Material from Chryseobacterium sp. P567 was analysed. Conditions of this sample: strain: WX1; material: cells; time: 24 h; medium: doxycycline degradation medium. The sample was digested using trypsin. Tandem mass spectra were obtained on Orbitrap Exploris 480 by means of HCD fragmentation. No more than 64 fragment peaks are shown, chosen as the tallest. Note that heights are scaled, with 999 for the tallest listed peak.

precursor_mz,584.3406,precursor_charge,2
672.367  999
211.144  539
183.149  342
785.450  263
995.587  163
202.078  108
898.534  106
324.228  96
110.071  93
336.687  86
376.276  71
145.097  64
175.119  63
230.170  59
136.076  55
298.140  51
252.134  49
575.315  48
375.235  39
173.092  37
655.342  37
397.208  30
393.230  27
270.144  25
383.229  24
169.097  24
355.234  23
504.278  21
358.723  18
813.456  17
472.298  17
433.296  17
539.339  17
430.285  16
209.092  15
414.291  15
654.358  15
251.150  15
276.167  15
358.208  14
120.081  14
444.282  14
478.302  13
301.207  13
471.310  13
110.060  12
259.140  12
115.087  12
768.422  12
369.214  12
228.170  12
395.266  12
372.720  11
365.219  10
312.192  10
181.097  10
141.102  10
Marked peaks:
- internal PA-CO, 141.102
- a2, 145.097
- internal PA, 169.097
- b2, 173.092
- y1, 175.119
- internal PL-CO, 183.149
- internal PL, 211.144
- b3-H2O, 252.134
- y2-NH3, 259.140
- b3, 270.144
- y2, 276.167
- internal PAE, 298.140
- internal TPL, 312.192
- internal PLL, 324.228
- y6²⁺, 336.687
- a4, 355.234
- y3-NH3, 358.208
- b4-H2O, 365.219
- y3, 375.235
- b4, 383.229
- y7²⁺, 393.230
- internal LLPA, 395.266
- internal PAEV, 397.208
- b5-H2O, 478.302
- y4, 504.278
- y5, 575.315
- y6-H2O, 654.358
- y6-NH3, 655.342
- y6, 672.367
- y7-NH3, 768.422
- y7, 785.450
- y8, 898.534
- y9, 995.587
Interpretation: ATPLLPAEVTR (very strong, 99%)
Mods: none
Formula: C52H90N14O16
Precursor mass error: +0.6 ppm
Matched intensity: 83%
Backbone bonds with an ion: 9 of 10
Protein match: Efflux RND transporter permease subunit (EU348_22145, A0A411DTR5)
Residues: 114-124
Neutral mass: 1166.667 Da
Residues whose order the peaks leave open: A1-T2